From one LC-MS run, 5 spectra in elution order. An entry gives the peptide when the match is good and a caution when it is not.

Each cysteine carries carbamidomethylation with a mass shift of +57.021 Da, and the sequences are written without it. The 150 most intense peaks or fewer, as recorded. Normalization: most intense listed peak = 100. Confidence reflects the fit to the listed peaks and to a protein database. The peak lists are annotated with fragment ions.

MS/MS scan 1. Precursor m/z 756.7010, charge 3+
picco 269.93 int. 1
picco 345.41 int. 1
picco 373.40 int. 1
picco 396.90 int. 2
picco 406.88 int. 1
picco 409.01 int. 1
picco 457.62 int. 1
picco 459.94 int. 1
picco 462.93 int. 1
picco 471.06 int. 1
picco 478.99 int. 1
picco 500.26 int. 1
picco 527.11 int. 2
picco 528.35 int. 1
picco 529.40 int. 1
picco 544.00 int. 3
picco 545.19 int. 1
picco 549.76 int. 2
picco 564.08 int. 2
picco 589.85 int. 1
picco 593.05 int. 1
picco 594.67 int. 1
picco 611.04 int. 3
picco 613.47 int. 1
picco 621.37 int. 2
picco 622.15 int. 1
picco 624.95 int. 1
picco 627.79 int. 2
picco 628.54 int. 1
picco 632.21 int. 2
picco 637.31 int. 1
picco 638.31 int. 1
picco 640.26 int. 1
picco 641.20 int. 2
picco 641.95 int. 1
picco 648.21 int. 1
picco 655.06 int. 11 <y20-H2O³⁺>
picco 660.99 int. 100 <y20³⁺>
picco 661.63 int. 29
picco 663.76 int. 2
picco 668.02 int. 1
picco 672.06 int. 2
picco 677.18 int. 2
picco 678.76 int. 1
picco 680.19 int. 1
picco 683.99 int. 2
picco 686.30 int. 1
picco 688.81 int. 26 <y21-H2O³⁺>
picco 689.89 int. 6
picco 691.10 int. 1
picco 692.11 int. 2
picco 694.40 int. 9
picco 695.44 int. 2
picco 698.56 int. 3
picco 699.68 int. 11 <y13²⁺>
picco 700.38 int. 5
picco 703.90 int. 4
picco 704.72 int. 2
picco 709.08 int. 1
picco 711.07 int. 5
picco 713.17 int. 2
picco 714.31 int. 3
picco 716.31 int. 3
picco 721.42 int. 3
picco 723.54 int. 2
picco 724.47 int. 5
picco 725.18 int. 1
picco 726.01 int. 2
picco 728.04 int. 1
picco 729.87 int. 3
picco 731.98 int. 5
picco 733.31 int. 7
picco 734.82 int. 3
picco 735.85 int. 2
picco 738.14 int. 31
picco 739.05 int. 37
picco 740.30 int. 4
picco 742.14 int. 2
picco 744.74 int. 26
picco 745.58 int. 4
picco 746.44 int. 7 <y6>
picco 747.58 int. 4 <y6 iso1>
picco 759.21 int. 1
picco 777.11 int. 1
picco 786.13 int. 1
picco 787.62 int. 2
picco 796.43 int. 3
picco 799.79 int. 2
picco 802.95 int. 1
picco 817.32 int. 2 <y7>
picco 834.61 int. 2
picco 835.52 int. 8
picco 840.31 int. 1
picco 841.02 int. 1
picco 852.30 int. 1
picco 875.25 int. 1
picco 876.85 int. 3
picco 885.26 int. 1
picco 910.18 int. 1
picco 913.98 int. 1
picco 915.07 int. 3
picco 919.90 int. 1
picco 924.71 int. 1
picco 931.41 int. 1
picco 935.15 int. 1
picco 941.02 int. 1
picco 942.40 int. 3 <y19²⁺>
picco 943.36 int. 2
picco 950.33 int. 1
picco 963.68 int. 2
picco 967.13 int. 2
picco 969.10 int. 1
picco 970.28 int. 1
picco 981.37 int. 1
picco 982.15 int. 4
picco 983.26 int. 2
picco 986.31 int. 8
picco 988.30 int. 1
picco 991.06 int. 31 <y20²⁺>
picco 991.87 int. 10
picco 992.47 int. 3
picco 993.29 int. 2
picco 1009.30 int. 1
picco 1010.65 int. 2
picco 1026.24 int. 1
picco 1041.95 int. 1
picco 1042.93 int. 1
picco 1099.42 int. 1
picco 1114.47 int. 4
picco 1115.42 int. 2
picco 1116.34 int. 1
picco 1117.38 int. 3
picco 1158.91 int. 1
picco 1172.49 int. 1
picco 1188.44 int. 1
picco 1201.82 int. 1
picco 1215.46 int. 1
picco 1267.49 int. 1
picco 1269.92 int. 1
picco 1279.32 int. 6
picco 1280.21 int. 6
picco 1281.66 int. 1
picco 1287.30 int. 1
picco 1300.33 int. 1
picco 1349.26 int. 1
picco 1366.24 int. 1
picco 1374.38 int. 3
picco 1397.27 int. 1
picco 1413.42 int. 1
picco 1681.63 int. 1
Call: EGTPGGTAQAGVEAQPARAENEK - 0.90

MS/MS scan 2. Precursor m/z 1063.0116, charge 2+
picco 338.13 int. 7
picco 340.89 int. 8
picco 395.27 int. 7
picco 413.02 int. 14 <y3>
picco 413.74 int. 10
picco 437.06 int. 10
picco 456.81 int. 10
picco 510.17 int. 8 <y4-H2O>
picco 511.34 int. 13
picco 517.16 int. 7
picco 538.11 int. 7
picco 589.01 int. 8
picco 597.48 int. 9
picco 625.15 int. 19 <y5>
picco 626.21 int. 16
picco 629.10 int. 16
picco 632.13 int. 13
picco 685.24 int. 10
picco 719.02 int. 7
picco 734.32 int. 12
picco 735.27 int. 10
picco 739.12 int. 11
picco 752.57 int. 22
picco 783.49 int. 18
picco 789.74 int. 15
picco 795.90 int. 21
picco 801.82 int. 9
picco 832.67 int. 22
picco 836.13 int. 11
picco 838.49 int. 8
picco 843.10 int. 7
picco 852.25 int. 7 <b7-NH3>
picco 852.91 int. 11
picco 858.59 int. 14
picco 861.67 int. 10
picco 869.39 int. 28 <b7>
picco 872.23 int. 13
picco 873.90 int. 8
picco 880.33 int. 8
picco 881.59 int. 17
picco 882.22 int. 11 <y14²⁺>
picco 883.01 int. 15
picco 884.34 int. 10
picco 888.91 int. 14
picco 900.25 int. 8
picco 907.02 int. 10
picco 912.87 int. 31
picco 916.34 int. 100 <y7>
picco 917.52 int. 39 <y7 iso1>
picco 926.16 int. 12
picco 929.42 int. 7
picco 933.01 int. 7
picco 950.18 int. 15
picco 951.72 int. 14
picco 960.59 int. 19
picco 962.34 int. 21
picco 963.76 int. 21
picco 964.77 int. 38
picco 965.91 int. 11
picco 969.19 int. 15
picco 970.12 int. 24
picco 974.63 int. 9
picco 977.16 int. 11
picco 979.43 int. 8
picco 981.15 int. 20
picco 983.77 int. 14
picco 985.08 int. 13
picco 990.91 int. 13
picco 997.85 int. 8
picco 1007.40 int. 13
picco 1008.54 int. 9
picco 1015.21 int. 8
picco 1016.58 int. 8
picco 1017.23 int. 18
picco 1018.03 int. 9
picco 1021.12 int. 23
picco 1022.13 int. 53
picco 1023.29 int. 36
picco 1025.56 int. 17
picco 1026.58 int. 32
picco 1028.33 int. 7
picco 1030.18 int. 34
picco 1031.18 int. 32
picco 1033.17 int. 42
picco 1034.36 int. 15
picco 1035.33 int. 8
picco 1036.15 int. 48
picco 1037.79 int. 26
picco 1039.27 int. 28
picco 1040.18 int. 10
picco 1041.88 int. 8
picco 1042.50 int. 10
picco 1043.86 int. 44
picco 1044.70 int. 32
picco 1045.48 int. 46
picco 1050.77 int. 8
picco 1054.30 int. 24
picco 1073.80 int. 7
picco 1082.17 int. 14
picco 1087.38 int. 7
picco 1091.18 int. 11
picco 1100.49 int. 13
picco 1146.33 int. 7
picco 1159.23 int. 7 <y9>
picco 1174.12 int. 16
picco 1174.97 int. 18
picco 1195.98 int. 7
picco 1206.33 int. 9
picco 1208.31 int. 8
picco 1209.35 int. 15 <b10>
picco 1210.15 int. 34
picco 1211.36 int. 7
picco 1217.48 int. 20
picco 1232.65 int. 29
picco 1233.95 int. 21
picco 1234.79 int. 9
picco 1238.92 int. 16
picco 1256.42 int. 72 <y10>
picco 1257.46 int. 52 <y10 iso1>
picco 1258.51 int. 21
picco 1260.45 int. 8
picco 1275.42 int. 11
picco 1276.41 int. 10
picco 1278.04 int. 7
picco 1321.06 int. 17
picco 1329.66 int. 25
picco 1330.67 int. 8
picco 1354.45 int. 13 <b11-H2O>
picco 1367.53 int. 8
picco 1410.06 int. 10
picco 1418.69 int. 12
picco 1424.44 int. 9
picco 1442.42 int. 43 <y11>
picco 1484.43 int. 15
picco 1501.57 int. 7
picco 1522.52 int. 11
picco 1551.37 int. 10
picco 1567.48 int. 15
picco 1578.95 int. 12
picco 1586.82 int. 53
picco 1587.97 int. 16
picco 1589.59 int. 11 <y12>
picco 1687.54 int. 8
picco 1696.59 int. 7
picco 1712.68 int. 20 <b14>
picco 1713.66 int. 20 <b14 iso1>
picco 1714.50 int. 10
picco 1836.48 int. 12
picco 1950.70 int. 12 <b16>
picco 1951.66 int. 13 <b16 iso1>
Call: VYVSSFWPQDYKPDTHR - 0.99

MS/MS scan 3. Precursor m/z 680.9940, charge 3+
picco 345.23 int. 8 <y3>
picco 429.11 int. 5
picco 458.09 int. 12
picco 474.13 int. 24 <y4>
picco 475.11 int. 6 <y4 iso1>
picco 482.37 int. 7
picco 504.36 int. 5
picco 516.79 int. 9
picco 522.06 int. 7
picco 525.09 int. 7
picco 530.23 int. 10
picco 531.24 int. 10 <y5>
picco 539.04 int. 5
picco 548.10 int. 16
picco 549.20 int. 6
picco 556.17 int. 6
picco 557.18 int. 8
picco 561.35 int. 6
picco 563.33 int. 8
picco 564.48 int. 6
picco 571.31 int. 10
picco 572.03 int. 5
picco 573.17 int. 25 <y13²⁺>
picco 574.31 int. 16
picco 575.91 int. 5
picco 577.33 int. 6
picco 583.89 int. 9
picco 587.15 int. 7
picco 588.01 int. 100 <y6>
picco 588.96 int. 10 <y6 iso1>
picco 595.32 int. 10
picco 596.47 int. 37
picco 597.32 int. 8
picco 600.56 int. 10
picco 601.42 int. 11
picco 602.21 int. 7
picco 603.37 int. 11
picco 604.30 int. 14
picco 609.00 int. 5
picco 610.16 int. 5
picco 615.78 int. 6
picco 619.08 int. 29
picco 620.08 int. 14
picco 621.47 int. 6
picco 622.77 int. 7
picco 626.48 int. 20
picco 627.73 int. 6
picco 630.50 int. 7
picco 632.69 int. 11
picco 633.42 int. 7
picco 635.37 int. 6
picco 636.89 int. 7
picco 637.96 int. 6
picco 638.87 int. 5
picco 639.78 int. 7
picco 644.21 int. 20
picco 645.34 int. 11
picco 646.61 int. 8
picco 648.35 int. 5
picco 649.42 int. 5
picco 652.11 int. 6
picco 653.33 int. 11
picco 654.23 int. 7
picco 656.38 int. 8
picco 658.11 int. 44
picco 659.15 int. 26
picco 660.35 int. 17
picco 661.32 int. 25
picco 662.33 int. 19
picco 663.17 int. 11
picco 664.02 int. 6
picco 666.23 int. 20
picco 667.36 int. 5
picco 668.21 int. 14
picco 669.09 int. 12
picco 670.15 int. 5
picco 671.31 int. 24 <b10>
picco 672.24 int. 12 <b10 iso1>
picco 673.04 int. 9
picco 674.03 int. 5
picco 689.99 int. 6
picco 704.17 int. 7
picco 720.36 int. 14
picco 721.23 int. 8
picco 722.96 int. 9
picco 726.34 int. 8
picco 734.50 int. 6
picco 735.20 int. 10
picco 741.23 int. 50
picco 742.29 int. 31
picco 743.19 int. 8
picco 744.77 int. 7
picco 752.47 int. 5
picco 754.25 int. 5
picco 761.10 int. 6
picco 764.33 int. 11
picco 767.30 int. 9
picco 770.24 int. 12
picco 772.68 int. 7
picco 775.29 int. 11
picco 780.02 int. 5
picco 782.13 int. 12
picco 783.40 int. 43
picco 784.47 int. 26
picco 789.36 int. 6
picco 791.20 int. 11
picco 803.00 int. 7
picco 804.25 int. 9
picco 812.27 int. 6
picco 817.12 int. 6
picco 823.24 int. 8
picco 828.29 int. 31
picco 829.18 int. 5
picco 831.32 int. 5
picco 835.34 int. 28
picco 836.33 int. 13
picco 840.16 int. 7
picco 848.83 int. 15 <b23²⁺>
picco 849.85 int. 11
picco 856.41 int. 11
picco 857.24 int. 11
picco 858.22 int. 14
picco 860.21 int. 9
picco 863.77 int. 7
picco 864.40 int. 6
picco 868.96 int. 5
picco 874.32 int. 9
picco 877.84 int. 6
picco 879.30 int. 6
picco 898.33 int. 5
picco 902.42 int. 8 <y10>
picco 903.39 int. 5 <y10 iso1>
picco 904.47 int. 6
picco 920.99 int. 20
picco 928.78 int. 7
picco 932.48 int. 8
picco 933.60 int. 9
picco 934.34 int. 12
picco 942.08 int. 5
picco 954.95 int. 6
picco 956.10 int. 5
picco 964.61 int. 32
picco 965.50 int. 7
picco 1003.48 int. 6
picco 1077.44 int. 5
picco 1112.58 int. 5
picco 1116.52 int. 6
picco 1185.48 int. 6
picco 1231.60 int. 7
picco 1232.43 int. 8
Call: ASGGAGAGAAAPGTAAEGGAGGEGLR - 0.90

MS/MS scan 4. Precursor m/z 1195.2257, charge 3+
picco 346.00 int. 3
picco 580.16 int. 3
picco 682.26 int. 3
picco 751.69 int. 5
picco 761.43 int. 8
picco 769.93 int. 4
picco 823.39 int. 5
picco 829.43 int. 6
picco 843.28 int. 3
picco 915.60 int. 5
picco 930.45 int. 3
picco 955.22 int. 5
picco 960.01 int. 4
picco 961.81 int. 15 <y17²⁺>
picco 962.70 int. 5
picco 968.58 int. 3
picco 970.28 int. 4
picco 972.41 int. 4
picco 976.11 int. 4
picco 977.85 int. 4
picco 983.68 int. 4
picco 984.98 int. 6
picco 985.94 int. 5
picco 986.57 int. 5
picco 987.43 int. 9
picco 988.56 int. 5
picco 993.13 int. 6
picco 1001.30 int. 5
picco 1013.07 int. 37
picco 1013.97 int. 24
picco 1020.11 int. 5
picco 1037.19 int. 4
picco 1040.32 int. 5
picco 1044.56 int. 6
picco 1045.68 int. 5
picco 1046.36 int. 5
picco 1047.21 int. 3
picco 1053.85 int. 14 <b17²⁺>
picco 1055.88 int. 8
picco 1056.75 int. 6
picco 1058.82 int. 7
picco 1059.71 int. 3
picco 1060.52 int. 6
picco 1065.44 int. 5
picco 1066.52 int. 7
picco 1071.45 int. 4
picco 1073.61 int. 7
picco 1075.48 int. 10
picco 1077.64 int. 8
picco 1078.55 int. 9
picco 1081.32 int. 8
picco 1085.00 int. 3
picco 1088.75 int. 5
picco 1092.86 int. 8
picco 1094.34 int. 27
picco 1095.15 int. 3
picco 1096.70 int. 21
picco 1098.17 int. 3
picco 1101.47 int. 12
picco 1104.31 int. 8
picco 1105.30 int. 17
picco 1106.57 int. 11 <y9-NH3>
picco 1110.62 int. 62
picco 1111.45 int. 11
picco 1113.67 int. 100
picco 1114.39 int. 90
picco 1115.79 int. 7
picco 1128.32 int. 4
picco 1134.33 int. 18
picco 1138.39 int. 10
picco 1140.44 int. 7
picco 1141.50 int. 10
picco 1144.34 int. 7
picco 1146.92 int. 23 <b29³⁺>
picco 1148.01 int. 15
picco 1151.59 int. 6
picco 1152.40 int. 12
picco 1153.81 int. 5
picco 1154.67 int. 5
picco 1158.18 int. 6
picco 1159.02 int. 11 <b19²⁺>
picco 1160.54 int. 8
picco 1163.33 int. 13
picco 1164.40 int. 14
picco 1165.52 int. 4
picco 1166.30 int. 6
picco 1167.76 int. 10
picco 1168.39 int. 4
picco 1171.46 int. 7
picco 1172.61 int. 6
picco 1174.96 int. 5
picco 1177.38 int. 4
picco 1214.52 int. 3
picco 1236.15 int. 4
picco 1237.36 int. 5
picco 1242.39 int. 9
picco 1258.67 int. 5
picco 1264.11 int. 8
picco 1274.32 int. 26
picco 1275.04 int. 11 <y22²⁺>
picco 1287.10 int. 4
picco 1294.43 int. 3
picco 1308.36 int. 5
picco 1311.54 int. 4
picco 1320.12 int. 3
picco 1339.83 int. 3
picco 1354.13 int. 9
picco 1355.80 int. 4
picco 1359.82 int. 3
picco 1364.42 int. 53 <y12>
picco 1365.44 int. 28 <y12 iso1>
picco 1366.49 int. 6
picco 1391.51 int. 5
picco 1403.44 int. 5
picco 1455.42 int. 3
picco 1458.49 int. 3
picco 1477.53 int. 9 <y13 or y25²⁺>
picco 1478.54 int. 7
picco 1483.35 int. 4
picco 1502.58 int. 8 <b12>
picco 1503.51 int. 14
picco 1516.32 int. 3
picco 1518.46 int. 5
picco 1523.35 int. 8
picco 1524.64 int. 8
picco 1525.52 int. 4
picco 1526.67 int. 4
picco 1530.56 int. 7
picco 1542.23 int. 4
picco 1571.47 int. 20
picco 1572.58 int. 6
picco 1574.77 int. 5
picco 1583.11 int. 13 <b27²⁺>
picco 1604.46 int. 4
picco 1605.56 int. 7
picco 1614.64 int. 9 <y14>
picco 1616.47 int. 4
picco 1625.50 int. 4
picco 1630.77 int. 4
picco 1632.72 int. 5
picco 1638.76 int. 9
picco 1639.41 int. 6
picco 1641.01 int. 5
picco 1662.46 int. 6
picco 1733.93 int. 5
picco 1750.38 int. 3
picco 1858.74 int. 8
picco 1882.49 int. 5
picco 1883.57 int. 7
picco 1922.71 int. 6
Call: RESEKENYLSEHCPPLHIPGSMSEVQELCK - 0.90

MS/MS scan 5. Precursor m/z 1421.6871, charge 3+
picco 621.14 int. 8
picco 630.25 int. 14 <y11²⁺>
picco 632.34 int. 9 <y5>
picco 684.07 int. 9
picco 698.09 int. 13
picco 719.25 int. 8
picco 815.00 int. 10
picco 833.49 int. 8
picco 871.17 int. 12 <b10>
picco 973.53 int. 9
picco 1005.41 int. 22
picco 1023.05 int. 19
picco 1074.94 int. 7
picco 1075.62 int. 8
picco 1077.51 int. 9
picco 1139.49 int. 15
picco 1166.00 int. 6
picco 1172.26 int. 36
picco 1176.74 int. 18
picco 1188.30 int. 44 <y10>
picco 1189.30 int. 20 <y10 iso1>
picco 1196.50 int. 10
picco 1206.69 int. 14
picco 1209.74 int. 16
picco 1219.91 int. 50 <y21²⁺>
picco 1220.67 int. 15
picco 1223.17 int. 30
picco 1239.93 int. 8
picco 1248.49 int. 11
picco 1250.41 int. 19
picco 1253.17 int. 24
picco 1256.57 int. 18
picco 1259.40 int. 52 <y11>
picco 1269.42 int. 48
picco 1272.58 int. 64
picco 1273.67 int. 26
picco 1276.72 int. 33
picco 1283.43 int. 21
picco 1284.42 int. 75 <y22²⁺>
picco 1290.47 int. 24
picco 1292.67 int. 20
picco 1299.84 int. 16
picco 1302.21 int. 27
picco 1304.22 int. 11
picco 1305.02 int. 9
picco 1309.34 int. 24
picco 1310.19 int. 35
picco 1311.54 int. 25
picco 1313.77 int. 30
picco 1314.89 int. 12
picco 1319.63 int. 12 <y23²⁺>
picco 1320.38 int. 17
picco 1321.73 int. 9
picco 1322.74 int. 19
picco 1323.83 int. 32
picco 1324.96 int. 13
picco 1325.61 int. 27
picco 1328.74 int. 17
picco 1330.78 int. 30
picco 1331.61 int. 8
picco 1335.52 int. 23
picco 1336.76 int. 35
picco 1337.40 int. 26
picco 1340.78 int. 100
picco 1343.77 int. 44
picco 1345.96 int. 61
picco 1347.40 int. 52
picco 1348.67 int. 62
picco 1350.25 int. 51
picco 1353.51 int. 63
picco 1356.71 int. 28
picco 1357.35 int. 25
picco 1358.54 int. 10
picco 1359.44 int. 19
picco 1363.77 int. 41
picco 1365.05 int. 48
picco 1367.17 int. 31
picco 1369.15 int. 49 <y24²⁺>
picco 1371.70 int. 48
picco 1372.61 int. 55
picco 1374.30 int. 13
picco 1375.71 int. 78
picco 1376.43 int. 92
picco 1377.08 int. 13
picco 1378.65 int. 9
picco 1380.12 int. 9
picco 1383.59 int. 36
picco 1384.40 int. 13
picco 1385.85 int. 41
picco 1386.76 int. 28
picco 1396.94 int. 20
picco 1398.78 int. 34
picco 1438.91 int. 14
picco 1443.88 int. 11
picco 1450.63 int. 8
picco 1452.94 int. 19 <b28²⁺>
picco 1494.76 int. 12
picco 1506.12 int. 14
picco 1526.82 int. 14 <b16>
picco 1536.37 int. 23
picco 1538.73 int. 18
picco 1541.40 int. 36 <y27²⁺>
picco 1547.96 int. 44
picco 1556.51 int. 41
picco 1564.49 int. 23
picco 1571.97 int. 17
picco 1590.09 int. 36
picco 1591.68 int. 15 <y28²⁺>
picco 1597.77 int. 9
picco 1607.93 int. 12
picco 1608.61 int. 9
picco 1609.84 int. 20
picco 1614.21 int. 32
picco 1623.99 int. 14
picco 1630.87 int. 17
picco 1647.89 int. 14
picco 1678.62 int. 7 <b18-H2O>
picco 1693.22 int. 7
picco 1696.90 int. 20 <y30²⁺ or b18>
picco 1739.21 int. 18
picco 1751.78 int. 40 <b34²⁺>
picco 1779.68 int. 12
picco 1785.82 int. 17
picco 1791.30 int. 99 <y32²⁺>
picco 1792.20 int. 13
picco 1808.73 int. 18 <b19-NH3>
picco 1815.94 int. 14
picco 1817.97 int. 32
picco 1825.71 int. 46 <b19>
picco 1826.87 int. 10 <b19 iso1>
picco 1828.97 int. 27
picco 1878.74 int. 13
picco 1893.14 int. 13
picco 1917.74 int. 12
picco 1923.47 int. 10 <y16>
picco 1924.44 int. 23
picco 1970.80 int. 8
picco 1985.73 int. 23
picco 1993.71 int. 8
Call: LTVAGGAISTPLTDQTVAESQEAVFECEVANPESEGEWLK - 0.60

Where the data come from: Digestion protease: trypsin. Peptides were fragmented with CID. Fragment masses are of low resolution, good to about 0.5 m/z.